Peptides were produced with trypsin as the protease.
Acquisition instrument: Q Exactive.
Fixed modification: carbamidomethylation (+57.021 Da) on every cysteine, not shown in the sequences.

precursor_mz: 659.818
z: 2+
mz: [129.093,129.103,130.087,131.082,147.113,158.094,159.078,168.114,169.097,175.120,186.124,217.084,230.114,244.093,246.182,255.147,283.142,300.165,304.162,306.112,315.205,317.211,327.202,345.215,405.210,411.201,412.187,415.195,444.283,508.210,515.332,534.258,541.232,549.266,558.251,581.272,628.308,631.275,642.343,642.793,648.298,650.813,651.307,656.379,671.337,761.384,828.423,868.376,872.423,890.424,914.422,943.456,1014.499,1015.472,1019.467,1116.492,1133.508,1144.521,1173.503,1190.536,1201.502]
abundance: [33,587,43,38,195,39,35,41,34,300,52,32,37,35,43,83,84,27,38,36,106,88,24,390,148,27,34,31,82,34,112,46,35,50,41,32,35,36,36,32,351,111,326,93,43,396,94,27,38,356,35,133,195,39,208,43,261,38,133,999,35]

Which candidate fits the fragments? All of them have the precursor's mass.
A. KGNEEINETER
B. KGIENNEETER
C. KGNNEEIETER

Pick A, KGNEEINETER.

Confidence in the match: very strong, 99%
Identified fragments: y10+ at 1190.54; y6+ at 761.38; y7+ at 890.42; y5+ at 648.30; precursor-NH3++ at 651.31; y1+ at 175.12; y9+ at 1133.51; y8+ at 1019.47; y3+ at 405.21; y10-NH3+ at 1173.50; precursor-H2O++ at 650.81; b3-NH3+ at 283.14; b2+ at 186.12; y4+ at 534.26; b6+ at 671.34; y9-NH3+ at 1116.49; b5+ at 558.25; b2-H2O+ at 168.11; y1-NH3+ at 158.09; b9+ at 1015.47; b10+ at 1144.52; y7-H2O+ at 872.42; y2+ at 304.16; y5-NH3+ at 631.28; b5-NH3+ at 541.23; internal NE at 244.09; b8+ at 914.42; b4-NH3+ at 412.19; b2-NH3+ at 169.10; b3+ at 300.17; b4-H2O+ at 411.20